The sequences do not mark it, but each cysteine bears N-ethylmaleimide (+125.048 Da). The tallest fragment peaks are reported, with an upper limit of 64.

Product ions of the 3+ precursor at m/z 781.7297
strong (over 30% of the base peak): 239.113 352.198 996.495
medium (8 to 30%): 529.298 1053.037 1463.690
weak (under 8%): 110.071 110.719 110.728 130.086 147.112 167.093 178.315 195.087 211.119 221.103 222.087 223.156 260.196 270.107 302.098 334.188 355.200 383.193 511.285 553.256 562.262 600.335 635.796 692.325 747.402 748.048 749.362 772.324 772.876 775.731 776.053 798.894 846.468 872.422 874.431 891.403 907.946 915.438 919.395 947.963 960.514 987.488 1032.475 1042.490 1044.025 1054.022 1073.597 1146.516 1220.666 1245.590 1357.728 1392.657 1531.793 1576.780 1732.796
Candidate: THIPFSESSHFINVFAPGDLK
ID confidence: very high
Mods: none; Chemical formula: C109H159N27O31; Precursor mass error: -1.0 ppm; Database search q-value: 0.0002; Order taken from the database: S6-E7, P17-D19
Identified fragments:
- 147.11: y1
- 260.20: y2
- 529.30: y5
- 600.34: y6
- 747.40: y7
- 846.47: y8
- 960.51: y9
- 1073.60: y10
- 1220.67: y11
- 1357.73: y12
- 1531.79: y14
- 874.43: y16^2+
- 947.96: y17^2+
- 996.50: y18^2+
- 1053.04: y19^2+
- 748.05: y20^3+
- 239.11: b2
- 352.20: b3
- 562.26: b10^2+
- 635.80: b11^2+
- 749.36: b13^2+
- 798.89: b14^2+
- 872.42: b15^2+
- 907.95: b16^2+
- 1042.49: b19^2+
- 130.09: y1-NH3
- 511.29: y5-H2O
- 987.49: y18-H2O^2+
- 1044.03: y19-H2O^2+
- 221.10: b2-H2O
- 334.19: b3-H2O
- 553.26: b10-H2O^2+
- 211.12: a2
- 775.73: parent-H2O^3+
- 776.05: parent-NH3^3+
- 270.11: int. PGD
- 383.19: int. PGDL
- 110.07: immonium H

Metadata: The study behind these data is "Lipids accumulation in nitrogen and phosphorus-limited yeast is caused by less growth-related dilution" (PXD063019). The study covers Yarrowia lipolytica and Rhodotorula toruloides. Sample details: strain: IFO0880; material: cells; method: label-free data-dependent acquisition, Orbitrap Fusion Lumos. Digestion was done with trypsin. Fragment ions were generated by HCD.